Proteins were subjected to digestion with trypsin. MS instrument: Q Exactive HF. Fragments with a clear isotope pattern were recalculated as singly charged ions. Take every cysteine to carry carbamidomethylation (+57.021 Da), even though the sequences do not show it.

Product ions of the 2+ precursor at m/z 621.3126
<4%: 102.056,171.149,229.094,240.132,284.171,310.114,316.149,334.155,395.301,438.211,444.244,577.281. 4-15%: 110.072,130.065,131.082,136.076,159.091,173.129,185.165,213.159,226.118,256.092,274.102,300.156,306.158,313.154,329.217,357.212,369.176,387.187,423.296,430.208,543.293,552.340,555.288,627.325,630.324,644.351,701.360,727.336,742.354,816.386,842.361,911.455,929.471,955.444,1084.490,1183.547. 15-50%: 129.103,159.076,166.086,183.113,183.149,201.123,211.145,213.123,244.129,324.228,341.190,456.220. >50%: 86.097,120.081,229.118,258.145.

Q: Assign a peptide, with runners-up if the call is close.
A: IDASIDKWFF (confidence 99%)

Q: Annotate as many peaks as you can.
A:
| m/z | ion |
|---|---|
| 86.097 | imm(L/I) |
| 120.081 | imm(F) |
| 131.082 | internal-AS-CO |
| 159.076 | internal-AS |
| 159.091 | imm(W) |
| 166.086 | y1 |
| 201.123 | a2 |
| 229.118 | b2 |
| 244.129 | internal-DK |
| 256.092 | internal-DAS-H2O |
| 274.102 | internal-DAS |
| 300.156 | b3 |
| 306.158 | internal-WF-CO |
| 313.154 | y2 |
| 316.149 | internal-SID |
| 334.155 | internal-WF |
| 357.212 | internal-IDK |
| 369.176 | b4-H2O |
| 387.187 | b4 |
| 430.208 | internal-DKW |
| 444.244 | internal-SIDK |
| 543.293 | internal-IDKW |
| 627.325 | y4 |
| 742.354 | y5 |
| 911.455 | b8-H2O |
| 929.471 | b8 |

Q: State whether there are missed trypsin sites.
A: 1 (after K7).

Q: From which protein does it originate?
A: Inorganic pyrophosphatase (BJF96_g1998, A0A2J8CCJ2), residues 275 to 284.

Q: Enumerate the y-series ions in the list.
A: y1, y2, y4 and y5.